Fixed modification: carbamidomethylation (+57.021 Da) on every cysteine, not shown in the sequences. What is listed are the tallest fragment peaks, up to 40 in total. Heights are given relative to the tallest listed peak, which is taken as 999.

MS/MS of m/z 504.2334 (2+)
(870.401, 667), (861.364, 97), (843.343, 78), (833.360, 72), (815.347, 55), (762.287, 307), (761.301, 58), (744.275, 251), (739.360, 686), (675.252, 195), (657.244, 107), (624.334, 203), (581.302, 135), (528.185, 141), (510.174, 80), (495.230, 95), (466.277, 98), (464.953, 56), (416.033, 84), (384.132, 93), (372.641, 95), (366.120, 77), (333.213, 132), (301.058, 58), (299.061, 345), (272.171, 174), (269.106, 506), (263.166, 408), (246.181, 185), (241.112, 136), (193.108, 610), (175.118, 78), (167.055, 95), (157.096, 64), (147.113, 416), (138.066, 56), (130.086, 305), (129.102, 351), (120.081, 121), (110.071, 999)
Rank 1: HMDGSFSVK
P(correct): 99%
Modifications: none
Elemental formula: C43H66N12O14S
Theoretical neutral mass: 1006.4542 Da
Matched intensity: 71%
Organism: Homo sapiens
Precursor neutral mass: 1006.452 Da
Explained peaks:
ion	m/z
immonium H	110.07
immonium F	120.08
y1-H2O	129.10
y1-NH3	130.09
y1	147.11
a2	241.11
y2	246.18
b2	269.11
y3	333.21
b3-H2O	366.12
b7-H2O 2+	372.64
b3	384.13
precursor-H2O 2+	495.23
b5-H2O	510.17
b5	528.19
y6	624.33
b6-H2O	657.24
b6	675.25
y7	739.36
b7-H2O	744.28
b7	762.29
b8-H2O	843.34
y8	870.40

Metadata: Organism of origin: Homo sapiens. Digestion was done with trypsin. Peptides were fragmented with HCD.